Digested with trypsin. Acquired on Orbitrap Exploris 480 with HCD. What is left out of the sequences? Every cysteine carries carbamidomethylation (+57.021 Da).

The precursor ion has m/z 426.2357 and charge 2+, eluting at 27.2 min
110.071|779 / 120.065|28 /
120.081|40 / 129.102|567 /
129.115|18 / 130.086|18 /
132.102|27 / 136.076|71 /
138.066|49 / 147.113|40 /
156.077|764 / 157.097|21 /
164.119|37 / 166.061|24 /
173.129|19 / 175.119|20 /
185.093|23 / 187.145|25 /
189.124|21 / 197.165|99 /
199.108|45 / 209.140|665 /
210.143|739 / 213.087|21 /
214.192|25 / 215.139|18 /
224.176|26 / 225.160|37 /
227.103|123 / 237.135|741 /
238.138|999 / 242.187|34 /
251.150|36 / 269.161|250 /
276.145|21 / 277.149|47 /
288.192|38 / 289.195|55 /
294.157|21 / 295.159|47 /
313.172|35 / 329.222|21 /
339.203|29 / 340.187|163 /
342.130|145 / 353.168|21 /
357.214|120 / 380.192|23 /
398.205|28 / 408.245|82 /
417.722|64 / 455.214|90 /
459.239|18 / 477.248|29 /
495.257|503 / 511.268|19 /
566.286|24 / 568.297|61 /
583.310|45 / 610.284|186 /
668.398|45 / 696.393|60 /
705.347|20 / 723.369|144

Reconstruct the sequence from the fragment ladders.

Charge 2+ and m/z 426.2357 put the neutral mass of the precursor at 850.457 Da.

With water plus a proton (19.018) as the starting point, the y ladder from the C-terminus reads:
y1 156.077: +137.059 = H
y2 269.161: +113.084 = L/I
y3 398.205: +129.044 = E
y4 495.257: +97.052 = P
y5 610.284: +115.027 = D
y6 723.369: +113.085 = L/I
MH+ exceeds the last y ion by 128.10, corresponding to K

b ions read from the N-terminal end; the starting point is a proton (1.007):
b2 242.187: +241.180 = a gap that could be K + L/I
b3 357.214: +115.027 = D
b5 583.310: +226.096 = a gap that could be E + P
b6 696.393: +113.083 = L/I
Remaining mass between the last b ion and MH+ - H2O: 137.06 = H

KLDPELH, calculated mass 850.455 Da, is the peptide that was matched. Caveat: nothing in these steps tells L from I.

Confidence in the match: 99%
Fragment annotation: 156.08 (y_1), 269.16 (y_2), 398.21 (y_3), 495.26 (y_4), 610.28 (y_5), 723.37 (y_6), 242.19 (b_2), 357.21 (b_3), 583.31 (b_5), 696.39 (b_6), 138.07 (y_1-H2O), 251.15 (y_2-H2O), 380.19 (y_3-H2O), 477.25 (y_4-H2O), 224.18 (b_2-H2O), 225.16 (b_2-NH3), 339.20 (b_3-H2O), 340.19 (b_3-NH3), 566.29 (b_5-NH3), 214.19 (a_2), 329.22 (a_3), 668.40 (a_6), 417.72 (prec-NH3^2), 342.13 (internal DPE), 455.21 (internal LDPE), 110.07 (immonium H)